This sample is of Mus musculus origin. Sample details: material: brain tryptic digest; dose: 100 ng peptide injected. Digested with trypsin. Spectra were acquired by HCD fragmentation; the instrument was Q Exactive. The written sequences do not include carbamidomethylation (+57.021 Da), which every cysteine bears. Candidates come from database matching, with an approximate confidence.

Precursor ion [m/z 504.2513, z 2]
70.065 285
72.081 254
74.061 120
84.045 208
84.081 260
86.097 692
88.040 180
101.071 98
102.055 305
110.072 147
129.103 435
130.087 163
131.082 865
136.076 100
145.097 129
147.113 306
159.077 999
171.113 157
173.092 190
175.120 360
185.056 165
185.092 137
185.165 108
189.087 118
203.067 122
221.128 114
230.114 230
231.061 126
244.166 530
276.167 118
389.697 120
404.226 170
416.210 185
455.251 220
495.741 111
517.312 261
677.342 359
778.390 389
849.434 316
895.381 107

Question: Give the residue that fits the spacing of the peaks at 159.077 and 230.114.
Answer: Subtraction gives 71.037, which matches the residue mass of alanine (A) (71.037).

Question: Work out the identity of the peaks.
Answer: 74.061 = imm T; 84.045 = imm Q-NH3; 86.097 = imm L/I; 101.071 = imm Q; 131.082 = a2; 145.097 = internal AT-CO; 159.077 = b2; 173.092 = internal AT; 175.120 = y1; 230.114 = b3; 276.167 = y2; 389.697 = y6^2; 404.226 = y3; 416.210 = y7-H2O^2; 495.741 = parent-NH3^2; 517.312 = y4; 677.342 = y5; 778.390 = y6; 849.434 = y7

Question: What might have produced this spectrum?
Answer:
1. SAATCLQTR (confident)